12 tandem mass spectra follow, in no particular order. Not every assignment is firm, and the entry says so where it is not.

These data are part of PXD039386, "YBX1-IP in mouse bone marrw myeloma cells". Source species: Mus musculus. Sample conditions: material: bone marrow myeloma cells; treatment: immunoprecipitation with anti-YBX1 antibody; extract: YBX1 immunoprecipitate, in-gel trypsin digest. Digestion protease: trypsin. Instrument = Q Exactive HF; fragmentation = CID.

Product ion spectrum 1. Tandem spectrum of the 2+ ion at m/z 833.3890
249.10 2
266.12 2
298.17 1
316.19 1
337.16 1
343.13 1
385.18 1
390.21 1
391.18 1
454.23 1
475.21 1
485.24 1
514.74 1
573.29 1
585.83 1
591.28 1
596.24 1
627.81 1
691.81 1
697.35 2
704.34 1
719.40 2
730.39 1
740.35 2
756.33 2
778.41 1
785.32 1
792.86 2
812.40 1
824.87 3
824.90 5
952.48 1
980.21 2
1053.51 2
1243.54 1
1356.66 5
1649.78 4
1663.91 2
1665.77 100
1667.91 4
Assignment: HQAFEAELH(cam)ANADR
Conf.: 30%
Alternatives: HQAFEAELHANAD(cam)R [5%]
Too few site-determining ions to place the modification firmly.
Precursor neutral mass: 1664.763 Da
Peak assignments under the best match: prec at 1665.77 | prec-NH3++ at 824.87 | y13-NH3++ at 756.33 | b2 at 266.12 | y9 at 1053.51 | b2-NH3 at 249.10 | y6 at 740.35 | b3 at 337.16 | b5-NH3 at 596.24

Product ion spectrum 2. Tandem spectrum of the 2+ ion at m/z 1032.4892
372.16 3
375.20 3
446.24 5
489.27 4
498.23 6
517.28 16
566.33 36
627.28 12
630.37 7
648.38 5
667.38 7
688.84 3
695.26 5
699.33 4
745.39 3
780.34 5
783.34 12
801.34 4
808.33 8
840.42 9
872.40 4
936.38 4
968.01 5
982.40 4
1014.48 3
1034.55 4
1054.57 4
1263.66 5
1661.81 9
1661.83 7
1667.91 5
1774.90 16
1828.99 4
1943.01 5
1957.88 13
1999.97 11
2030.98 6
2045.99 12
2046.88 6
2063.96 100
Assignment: EWSLES(-h2o)SPAQNWTPPQPK
Conf.: 10%
Alternatives: EWSLESS(-h2o)PAQNWTPPQPK [10%]; EWSLE(-h2o)SSPAQNWTPPQPK [10%]
Too few site-determining ions to place the modification firmly.
Precursor neutral mass: 2062.964 Da
Peak assignments under the best match: y5 at 566.33 | b7-H2O at 783.34 | b5-H2O at 627.28 | y6 at 667.38 | y15 at 1661.83 | b4-H2O at 498.23 | y11 at 1263.66 | b7 at 801.34

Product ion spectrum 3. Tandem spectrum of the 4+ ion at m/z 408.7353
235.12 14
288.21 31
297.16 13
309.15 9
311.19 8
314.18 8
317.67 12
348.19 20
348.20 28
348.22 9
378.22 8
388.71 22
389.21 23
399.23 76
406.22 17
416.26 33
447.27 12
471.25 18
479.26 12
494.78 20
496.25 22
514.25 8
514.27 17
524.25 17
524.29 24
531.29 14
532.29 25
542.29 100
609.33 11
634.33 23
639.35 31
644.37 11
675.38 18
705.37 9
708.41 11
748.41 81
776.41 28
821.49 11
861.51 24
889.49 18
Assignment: (cam)-AGKLDPHLVLDQLR
Conf.: 70%
Alternatives: nothing close
Precursor neutral mass: 1630.912 Da
Peak assignments: b5 at 542.29 | a7 at 748.41 | y3-NH3 at 399.23 | y3 at 416.26 | y2 at 288.21 | b6 at 639.35 | b7 at 776.41 | internal PHL at 348.20 | b5-H2O at 524.29 | b7++ at 388.71 | b9++ at 494.78 | b8 at 889.49 | internal PHLVLD at 675.38 | y4-NH3 at 514.27 | b11+++ at 406.22 | y4 at 531.29 | internal PH at 235.12 | b3-NH3 at 297.16 | internal PHLV at 447.27 | y5 at 644.37 | b3 at 314.18

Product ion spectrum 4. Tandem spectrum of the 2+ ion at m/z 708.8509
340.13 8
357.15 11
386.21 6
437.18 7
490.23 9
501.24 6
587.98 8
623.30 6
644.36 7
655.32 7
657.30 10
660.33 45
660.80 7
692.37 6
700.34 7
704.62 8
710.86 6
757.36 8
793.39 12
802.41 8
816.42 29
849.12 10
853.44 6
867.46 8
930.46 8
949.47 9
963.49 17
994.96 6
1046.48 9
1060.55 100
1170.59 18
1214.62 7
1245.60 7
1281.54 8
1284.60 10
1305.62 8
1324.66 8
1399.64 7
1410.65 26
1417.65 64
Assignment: (cam)-GNQPFGVGLEDAR
Conf.: 25%
Alternatives: nothing close
Precursor neutral mass: 1415.687 Da
Peak assignments: y10 at 1060.55 | y6 at 660.33 | y8 at 816.42 | y11-H2O at 1170.59 | y9 at 963.49 | b3 at 357.15 | y4 at 490.23 | b7 at 757.36 | b3-NH3 at 340.13 | b4-NH3 at 437.18 | prec-NH3++ at 700.34

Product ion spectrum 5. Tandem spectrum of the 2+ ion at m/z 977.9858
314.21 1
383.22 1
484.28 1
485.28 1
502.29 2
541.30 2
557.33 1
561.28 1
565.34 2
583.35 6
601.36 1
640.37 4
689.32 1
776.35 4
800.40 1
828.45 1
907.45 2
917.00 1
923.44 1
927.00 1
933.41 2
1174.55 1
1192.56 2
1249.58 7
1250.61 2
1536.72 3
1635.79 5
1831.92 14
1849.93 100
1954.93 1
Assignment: unidentified
Precursor neutral mass: 1953.957 Da

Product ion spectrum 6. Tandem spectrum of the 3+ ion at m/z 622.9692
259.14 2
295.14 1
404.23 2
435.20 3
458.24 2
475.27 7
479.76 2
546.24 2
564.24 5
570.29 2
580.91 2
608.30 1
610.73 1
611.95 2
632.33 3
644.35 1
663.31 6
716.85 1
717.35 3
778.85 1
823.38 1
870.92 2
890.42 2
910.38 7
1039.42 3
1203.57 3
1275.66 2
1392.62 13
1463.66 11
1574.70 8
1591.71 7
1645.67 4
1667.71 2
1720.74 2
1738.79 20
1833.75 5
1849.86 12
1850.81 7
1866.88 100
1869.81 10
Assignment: KFQAPAK(cam)ESC(cam)VEC(cam)QK
Conf.: 70%
Alternatives: nothing close
Precursor neutral mass: 1865.886 Da
Peak assignments: prec at 1866.88 | y14 at 1738.79 | y11 at 1392.62 | y12 at 1463.66 | b13-H2O at 1574.70 | y7 at 910.38 | b4 at 475.27 | y13 at 1591.71 | y5 at 663.31 | y4 at 564.24 | y8 at 1039.42 | y3 at 435.20 | b4-NH3 at 458.24 | b3 at 404.23 | y4-H2O at 546.24 | internal PAK(cam)ES at 570.29 | b12++ at 716.85

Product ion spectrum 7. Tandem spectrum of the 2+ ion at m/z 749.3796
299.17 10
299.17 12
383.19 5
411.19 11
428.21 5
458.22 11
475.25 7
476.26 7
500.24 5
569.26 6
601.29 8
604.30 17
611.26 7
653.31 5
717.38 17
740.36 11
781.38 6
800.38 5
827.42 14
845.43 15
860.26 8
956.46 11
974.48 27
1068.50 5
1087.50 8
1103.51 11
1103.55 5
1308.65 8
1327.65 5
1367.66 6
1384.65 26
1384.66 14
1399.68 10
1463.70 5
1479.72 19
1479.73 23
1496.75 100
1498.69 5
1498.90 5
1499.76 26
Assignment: IGQ(-nh3)LEEQLEQEAK
Conf.: 50%
Alternatives: nothing close
Precursor neutral mass: 1496.745 Da
Peak assignments: y8 at 974.48 | y5 at 604.30 | y6 at 717.38 | y7 at 845.43 | y12 at 1384.66 | y7-H2O at 827.42 | prec-H2O++ at 740.36 | y4-NH3 at 458.22 | y8-H2O at 956.46 | internal GQ(-nh3)LE at 411.19 | y9 at 1103.51 | y4 at 475.25 | b7 at 781.38 | internal LEEQ at 500.24 | b6 at 653.31 | y11 at 1327.65

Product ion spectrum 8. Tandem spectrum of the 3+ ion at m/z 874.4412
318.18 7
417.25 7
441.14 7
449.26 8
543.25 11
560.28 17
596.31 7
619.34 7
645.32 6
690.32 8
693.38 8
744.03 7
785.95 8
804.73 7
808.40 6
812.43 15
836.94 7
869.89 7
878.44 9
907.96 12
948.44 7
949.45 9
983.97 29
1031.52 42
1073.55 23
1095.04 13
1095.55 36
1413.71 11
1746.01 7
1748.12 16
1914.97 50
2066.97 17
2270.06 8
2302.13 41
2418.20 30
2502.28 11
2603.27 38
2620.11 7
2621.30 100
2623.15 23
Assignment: GFLNQFTEDK(cam)PTLNFFYQQVK
Conf.: 20%
Alternatives: GFLNQFTE(cam)DKPTLNFFYQQVK [10%]; GFLNQFTED(cam)KPTLNFFYQQVK [10%]
Too few site-determining ions to place the modification firmly.
Precursor neutral mass: 2620.302 Da
Peak assignments under the best match: prec at 2621.30 | y15 at 1914.97 | y16++ at 1031.52 | y17++ at 1095.55 | y8 at 1073.55 | b5 at 560.28 | y6 at 812.43 | b5-NH3 at 543.25 | b6-NH3 at 690.32 | b3 at 318.18 | b7 at 808.40

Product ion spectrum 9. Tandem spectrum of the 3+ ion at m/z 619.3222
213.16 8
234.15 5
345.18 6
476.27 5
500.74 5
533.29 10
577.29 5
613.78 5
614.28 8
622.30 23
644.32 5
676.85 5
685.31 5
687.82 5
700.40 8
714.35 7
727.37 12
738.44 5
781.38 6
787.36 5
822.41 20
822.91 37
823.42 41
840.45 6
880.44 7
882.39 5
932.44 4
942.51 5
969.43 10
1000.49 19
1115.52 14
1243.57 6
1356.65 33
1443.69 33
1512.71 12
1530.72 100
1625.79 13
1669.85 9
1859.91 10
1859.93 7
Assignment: VLISSLQDC(cam)LH(cam)GIESK
Conf.: 75%
Alternatives: nothing close
Precursor neutral mass: 1854.945 Da
Peak assignments: y13 at 1530.72 | y7-NH3 at 823.42 | y14++ isotope at 822.91 | y11 at 1356.65 | y12 at 1443.69 | y10++ at 622.30 | y14++ at 822.41 | y8 at 1000.49 | y9 at 1115.52 | y14-H2O at 1625.79 | y13-H2O at 1512.71 | y6 at 727.37 | y5 at 533.29 | b2 at 213.16 | y10-NH3++ isotope at 614.28 | y7 at 840.45 | y3-H2O at 345.18 | y10 at 1243.57 | y10-NH3++ at 613.78 | y2 at 234.15 | y4 at 476.27 | y8++ at 500.74

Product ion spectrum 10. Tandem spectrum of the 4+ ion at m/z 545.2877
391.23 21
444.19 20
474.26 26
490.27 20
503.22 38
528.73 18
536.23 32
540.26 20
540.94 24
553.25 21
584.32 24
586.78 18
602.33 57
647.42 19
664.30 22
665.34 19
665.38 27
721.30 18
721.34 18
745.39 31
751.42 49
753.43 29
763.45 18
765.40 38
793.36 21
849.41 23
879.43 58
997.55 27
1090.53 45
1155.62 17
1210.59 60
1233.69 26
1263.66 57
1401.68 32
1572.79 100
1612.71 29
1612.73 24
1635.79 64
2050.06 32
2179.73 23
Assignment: KPWDH(cam)QPPQQKPLAHWK
Conf.: 20%
Alternatives: K(cam)PWDHQPPQQKPLAHWK [10%]; (cam)-KPWDHQPPQQKPLAHWK [5%]
Too few site-determining ions to place the modification firmly.
Precursor neutral mass: 2177.122 Da
Peak assignments under the best match: y6 at 751.42 | y16 at 2050.06 | y11++ at 665.38 | b6 at 849.41 | b5 at 721.34

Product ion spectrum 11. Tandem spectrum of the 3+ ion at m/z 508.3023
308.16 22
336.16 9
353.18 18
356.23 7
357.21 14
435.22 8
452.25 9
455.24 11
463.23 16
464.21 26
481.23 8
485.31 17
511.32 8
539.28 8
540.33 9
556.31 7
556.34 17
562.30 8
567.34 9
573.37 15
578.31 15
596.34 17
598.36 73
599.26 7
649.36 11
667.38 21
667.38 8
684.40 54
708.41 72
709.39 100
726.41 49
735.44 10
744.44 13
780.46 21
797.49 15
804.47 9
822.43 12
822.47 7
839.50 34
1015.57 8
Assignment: KKVEAQLQE(-h2o)LQVK
Conf.: 40%
Alternatives: nothing close
Precursor neutral mass: 1521.885 Da
Peak assignments: y6-NH3 at 709.39 | y5 at 598.36 | y6-H2O at 708.41 | b6 at 684.40 | y6 at 726.41 | y7 at 839.50 | b7-NH3 at 780.46 | b6-NH3 at 667.38 | internal LQE(-h2o) at 353.18 | b5 at 556.34 | b4 at 485.31 | b7 at 797.49 | y3-NH3 at 357.21 | internal E(-h2o)LQV at 452.25 | y7-NH3 at 822.47 | y3-H2O at 356.23

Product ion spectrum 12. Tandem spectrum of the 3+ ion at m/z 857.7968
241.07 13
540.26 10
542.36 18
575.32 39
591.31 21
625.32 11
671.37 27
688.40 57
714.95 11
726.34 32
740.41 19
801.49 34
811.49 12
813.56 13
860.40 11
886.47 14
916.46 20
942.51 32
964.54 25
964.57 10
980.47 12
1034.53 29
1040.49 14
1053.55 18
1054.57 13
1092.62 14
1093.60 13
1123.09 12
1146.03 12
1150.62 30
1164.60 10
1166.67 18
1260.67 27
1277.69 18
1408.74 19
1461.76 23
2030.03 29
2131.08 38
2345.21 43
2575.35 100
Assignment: IITITGT(-h2o)QDQIQNAQYLLQNSVK
Conf.: 45%
Alternatives: IITITGTQD(-h2o)QIQNAQYLLQNSVK [30%]
Too few site-determining ions to place the modification firmly.
Precursor neutral mass: 2570.369 Da
Peak assignments under the best match: y6 at 688.40 | y21 at 2345.21 | y5 at 575.32 | y19 at 2131.08 | y7 at 801.49 | y18 at 2030.03 | y11-NH3 at 1260.67 | y6-NH3 at 671.37 | y8 at 964.54 | b14-H2O at 1461.76 | b13 at 1408.74 | b10 at 1053.55 | y11 at 1277.69 | b5 at 542.36 | y9 at 1092.62 | y21-NH3++ at 1164.60